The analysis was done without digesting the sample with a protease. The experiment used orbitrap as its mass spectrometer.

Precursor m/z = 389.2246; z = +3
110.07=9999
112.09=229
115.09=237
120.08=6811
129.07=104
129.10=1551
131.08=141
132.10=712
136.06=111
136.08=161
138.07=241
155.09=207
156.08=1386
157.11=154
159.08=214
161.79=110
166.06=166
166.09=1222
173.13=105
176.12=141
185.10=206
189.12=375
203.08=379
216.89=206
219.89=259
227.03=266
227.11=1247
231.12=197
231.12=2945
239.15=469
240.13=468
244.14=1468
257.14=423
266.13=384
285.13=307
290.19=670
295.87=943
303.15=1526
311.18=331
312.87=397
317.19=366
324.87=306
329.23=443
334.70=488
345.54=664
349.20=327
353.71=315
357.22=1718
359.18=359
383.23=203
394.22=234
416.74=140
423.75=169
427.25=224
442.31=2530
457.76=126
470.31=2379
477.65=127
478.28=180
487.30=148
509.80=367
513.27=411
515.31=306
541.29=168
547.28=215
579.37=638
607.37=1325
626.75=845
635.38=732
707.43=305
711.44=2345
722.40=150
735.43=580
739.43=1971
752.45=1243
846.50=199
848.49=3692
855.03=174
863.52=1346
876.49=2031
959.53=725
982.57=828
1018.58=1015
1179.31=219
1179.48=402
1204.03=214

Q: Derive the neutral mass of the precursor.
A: Result 1164.652 Da; calc: (m/z − 1.00728) × 3.

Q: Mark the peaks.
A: 166.09 is y1+ | 303.15 is y2+ | 244.14 is b2+ | 357.22 is b3+ | 470.31 is b4+ | 607.37 is b5+ | 735.43 is b6+ | 863.52 is b7+ | 285.13 is y2-H2O+ | 541.29 is y4-H2O+ | 227.11 is b2-NH3+ | 846.50 is b7-NH3+ | 423.75 is b7-NH3++ | 982.57 is b8-H2O+ | 329.23 is a3+ | 442.31 is a4+ | 579.37 is a5+ | 707.43 is a6+ | 266.13 is internal HQ | 394.22 is internal HQK | 110.07 is imm. H | 112.09 is imm. R-NH3 | 120.08 is imm. F

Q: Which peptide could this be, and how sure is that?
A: SRLIHQKHF (confident)

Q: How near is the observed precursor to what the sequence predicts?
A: With a calculated m/z of 389.2245, the error comes to +0.3 ppm.